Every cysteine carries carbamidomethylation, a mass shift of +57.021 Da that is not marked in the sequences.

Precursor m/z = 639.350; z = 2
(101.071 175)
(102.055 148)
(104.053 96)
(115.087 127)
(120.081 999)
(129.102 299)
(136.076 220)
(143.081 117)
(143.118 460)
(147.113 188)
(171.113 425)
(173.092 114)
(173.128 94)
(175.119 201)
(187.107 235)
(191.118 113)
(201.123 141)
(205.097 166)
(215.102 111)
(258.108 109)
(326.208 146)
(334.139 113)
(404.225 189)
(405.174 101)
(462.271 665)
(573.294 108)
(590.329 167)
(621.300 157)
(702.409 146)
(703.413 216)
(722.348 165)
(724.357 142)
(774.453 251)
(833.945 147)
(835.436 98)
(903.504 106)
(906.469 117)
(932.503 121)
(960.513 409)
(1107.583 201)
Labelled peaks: {"y1": 147.113, "y4": 462.271, "y5": 590.329, "y6": 703.413, "y7": 774.453, "y9": 960.513, "y10": 1107.583, "b2": 171.113, "y1-H2O": 129.102, "a2": 143.118, "internal-FG": 205.097, "internal-GEA": 258.108, "internal-FGE": 334.139, "internal-AFGE": 405.174, "imm. Q": 101.071, "imm. E": 102.055, "imm. F": 120.081}
Sequence: VAFGEALQPAFK (confidence 0.99)
Explained intensity: 61%; Bond coverage: 7 of 11; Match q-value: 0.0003; Precursor neutral mass: 1276.685 Da; Cleavage: one end was not made by the enzyme; Stretches of unproven order: V1-A2, G4-E5, P9-F11

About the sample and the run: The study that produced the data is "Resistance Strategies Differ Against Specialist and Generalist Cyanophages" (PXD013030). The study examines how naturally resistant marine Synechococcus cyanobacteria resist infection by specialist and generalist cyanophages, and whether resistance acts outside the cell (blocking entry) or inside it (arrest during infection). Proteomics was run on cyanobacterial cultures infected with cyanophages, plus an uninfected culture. Proteins extracted in 2% SDC with sonication, reduced, alkylated and digested twice with trypsin, desalted on C18 tips; label-free reverse-phase nanoLC (180 min gradient) on a Q Exactive Plus, positive mode, top-10 HCD. Sample details: organism: Synechococcus; treatment: cyanophage infection. The protease used was trypsin. Tandem mass spectra were obtained by HCD.